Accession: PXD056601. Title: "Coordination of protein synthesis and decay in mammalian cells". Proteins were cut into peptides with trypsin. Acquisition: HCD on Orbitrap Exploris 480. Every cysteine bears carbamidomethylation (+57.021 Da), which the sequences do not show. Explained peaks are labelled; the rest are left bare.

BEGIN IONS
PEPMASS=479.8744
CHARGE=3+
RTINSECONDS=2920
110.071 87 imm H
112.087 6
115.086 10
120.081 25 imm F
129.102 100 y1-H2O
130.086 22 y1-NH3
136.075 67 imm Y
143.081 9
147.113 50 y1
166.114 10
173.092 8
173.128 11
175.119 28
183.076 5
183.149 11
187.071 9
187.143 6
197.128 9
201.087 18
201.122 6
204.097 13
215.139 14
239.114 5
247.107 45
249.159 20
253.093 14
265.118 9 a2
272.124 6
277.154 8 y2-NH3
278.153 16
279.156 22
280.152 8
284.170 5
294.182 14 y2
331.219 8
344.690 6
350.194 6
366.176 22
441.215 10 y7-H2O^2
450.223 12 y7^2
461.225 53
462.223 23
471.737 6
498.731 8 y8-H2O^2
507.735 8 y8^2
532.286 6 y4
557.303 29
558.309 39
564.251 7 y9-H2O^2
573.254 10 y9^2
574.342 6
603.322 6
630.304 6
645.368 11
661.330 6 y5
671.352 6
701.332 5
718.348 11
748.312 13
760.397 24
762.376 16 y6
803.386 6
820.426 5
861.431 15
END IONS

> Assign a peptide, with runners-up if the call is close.
EYMDHTETHFK (confidence 0.99)

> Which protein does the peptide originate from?
DNA replication complex GINS protein SLD5 (Gins4, Q99LZ3), residues 132 to 142.

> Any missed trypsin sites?
Count: 0.